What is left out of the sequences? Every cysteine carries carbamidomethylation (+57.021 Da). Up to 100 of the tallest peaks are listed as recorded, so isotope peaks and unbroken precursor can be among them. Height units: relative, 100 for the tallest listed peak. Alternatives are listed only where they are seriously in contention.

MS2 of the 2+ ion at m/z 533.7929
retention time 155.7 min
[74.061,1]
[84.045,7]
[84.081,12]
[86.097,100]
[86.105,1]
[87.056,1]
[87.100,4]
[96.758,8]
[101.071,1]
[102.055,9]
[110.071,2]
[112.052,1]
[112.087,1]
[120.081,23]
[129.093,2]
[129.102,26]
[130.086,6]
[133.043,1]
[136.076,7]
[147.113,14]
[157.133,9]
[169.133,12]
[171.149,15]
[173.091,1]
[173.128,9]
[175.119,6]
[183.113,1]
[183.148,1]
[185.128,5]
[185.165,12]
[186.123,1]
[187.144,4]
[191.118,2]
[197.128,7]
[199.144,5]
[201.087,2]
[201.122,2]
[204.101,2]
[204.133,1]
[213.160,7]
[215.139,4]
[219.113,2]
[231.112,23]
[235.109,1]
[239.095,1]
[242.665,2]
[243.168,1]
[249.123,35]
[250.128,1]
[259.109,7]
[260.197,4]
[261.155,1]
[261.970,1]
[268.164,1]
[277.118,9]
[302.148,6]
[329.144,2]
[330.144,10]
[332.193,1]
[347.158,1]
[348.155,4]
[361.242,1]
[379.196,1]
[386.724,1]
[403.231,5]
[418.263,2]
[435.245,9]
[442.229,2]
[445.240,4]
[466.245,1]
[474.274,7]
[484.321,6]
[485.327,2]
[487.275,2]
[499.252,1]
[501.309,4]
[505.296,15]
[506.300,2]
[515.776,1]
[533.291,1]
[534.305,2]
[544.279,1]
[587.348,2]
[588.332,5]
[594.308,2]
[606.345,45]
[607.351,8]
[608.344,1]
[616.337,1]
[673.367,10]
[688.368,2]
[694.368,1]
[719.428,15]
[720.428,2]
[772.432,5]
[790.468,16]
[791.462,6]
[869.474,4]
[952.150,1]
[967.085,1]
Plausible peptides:
1. EFALTSGTIK [confident]
Calculated monoisotopic mass: 1065.5706 Da
Error: +0.6 ppm
Cleavages seen: 8 of 9
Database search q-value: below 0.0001
Neutral mass: 1065.571 Da
Order taken from the database: E1-F2
Peaks accounted for:
74.061	imm T
84.045	imm E-H2O
84.081	imm K-NH3
86.097	imm L/I
87.100	imm L/I 13C
102.055	a1
120.081	imm F
129.102	y1-H2O
130.086	y1-NH3
147.113	y1
157.133	int(AL-CO)
185.128	int(AL)
187.144	int(LT-CO)
191.118	int(FA-CO)
197.128	int(LT-H2O)
215.139	int(LT)
219.113	int(FA)
249.123	a2
250.128	a2 13C
259.109	b2-H2O
260.197	y2
277.118	b2
330.144	b3-H2O
347.158	int(TSGT)
348.155	b3
361.242	y3
418.263	y4
505.296	y5
506.300	y5 13C
544.279	b5-H2O
588.332	y6-H2O
606.345	y6
607.351	y6 13C
719.428	y7
720.428	y7 13C
790.468	y8

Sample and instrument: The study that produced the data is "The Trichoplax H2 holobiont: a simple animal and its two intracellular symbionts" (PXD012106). The sample was taken from Trichoplax sp. H2. Experimental condition: material: whole animals. Digestion was done with trypsin. MS2 spectra: HCD, acquired on Q Exactive.